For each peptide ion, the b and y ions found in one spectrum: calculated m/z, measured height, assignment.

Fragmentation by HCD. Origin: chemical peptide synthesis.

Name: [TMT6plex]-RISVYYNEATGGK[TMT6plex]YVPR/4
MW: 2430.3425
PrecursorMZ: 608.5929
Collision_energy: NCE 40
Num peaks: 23
175.12 100 y1
193.64 15 b1^2+
272.17 53 y2
293.70 15 b3^2+
343.23 8 b4^2+
371.24 8 y3
386.27 18 b1
424.76 46 b5^2+
503.31 31 y7^2+
506.29 31 b6^2+
534.30 18 y4
553.83 40 y8^2+
563.32 45 b7^2+
586.39 8 b3
589.35 35 y9^2+
627.84 45 b8^2+
633.36 10 b13^3+
653.87 20 y10^2+
663.36 19 b9^2+
685.46 21 b4
710.89 26 y11^2+
792.42 16 y12^2+
848.52 28 b5

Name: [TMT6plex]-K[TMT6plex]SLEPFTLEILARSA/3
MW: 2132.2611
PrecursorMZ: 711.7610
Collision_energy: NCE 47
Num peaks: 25
177.09 12 y2
294.22 27 b1^2+
333.19 19 y3
337.73 81 b2^2+
394.28 47 b3^2+
404.23 21 y4
458.80 100 b4^2+
507.32 61 b5^2+
517.31 32 y5
580.86 37 b6^2+
587.43 36 b1
630.39 45 y6
631.38 41 b7^2+
674.46 25 b2
687.92 7 b8^2+
752.44 8 b9^2+
759.44 30 y7
787.54 12 b3
872.52 16 y8
916.59 24 b4
973.57 17 y9
1013.64 2 b5
1120.64 6 y10
1217.69 17 y11
1346.73 2 y12

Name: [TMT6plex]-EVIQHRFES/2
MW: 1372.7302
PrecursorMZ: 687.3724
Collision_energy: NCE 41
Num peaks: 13
359.21 74 b1
418.75 8 b5^2+
458.28 78 b2
496.80 19 b6^2+
538.26 13 y4
571.37 69 b3
634.85 9 b8^2+
675.32 16 y5
699.42 100 b4
803.38 14 y6
836.48 19 b5
916.46 23 y7
1015.53 34 y8

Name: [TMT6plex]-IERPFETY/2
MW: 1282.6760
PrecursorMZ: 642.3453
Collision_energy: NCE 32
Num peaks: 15
182.08 38 y1
283.13 44 y2
343.25 24 b1
412.17 2 y3
436.76 14 b5^2+
472.30 33 b2
501.28 100 b6^2+
551.81 54 b7^2+
628.40 29 b3
656.29 27 y5
812.39 25 y6
872.52 4 b5
941.44 41 y7
1001.56 12 b6
1102.61 5 b7

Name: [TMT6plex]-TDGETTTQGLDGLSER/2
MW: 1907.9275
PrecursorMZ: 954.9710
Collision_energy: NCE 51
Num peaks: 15
175.12 100 y1
304.16 13 y2
331.22 24 b1
391.19 10 y3
446.24 66 b2
503.27 23 b3
504.28 5 y4
561.30 59 y5
632.31 38 b4
676.33 2 y6
733.36 13 b5
789.41 1 y7
834.40 4 b6
846.43 1 y8
935.45 2 b7

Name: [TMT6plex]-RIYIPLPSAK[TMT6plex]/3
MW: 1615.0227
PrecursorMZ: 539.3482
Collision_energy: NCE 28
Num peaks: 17
316.20 69 y4^2+
331.71 1 b3^2+
376.28 4 y1
388.26 9 b4^2+
421.27 3 y6^2+
436.78 31 b5^2+
447.31 8 y2
493.32 100 b6^2+
534.34 18 y3
541.85 6 b7^2+
585.37 5 b8^2+
620.88 1 b9^2+
631.40 66 y4
744.48 3 y5
775.50 7 b4
841.53 4 y6
985.64 16 b6

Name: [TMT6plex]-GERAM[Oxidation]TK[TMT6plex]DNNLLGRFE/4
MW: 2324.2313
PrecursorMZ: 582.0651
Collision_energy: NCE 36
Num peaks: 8
295.13 14 y2
455.25 100 b8^3+
508.25 43 y4
531.28 29 b10^3+
568.97 29 b11^3+
621.34 43 y5
717.90 29 y10^2+
962.51 29 y8

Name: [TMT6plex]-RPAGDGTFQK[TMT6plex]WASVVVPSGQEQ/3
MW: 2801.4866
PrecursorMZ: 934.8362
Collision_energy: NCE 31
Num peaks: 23
147.08 11 y1
276.12 7 y2
363.71 16 b5^2+
386.27 9 b1
404.18 1 y3
461.20 2 y4
548.23 2 y5
580.31 2 b9^2+
645.28 57 y6
726.41 17 b5
744.35 8 y7
758.94 8 b10^2+
851.98 7 b11^2+
886.48 9 y14^2+
887.49 14 b12^2+
931.01 23 b13^2+
980.54 54 b14^2+
1030.08 100 b15^2+
1079.61 89 b16^2+
1171.65 4 b18^2+
1200.17 4 b19^2+
1264.19 6 b20^2+
1328.72 4 b21^2+

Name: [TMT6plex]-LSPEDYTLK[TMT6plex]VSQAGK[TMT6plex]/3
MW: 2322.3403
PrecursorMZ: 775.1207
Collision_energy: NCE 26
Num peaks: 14
343.25 67 b1
376.28 33 y1
430.29 67 b2
433.30 33 y2
504.33 17 y3
588.38 17 y7^2+
719.42 50 y5
753.43 67 b9^2+
771.41 67 b5
776.98 100 y10^2+
802.97 33 b10^2+
818.49 17 y6
947.54 33 y13^2+
991.05 33 y14^2+